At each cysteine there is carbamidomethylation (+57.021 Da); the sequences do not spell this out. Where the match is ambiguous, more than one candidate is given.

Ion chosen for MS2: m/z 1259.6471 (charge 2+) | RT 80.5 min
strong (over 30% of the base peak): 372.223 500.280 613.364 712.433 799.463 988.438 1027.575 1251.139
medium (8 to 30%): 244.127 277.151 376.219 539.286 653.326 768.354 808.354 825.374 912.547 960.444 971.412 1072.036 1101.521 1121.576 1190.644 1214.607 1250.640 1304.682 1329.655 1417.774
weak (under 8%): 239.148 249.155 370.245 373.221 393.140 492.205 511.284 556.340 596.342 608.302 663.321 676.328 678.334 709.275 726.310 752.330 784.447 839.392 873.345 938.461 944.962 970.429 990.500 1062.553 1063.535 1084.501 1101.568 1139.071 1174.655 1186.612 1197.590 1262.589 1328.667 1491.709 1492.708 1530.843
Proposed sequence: LYVYNDGYLLNYDLSVLQKPQ (almost certain, 99%)
Mods: none | Molecular formula: C118H176N26O35 | Calculated mass: 2517.2791 Da | Protein match: Olfactomedin-4 (OLFM4, Q6UX06) | Residues: 490-510 | Taxon: Homo sapiens
Peak assignments: {"y5": 613.364, "y7": 799.463, "y3": 372.223, "y4": 500.280, "prec-NH3++": 1251.139, "y6": 712.433, "y9": 1027.575, "b8": 988.438, "b6": 768.354, "y11": 1304.682, "b9": 1101.521, "y18++": 1072.036, "b10": 1214.607, "y2": 244.127, "b5": 653.326, "y12": 1417.774, "y8": 912.547, "y10": 1190.644, "b3": 376.219, "a8": 960.444, "y19++": 1121.576, "prec-H2O++": 1250.640, "b8-NH3": 971.412, "b7": 825.374, "b4": 539.286, "b2": 277.151, "b7-NH3": 808.354, "y17++": 990.500, "b9-NH3": 1084.501, "y13": 1530.843, "b10-NH3": 1197.590, "y5-NH3": 596.342, "internal YND": 393.140, "b12 iso1": 1492.708, "b12": 1491.709, "b8-H2O": 970.429, "internal VYND": 492.205, "internal LQK": 370.245, "b20++": 1186.612, "a2": 249.155}

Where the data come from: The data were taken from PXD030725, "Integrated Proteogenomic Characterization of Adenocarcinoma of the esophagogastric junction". Sampled organism(s): Homo sapiens. Sample details: material: esophagogastric junction tissue. The proteins had been digested by trypsin. Acquisition was done on autoflex.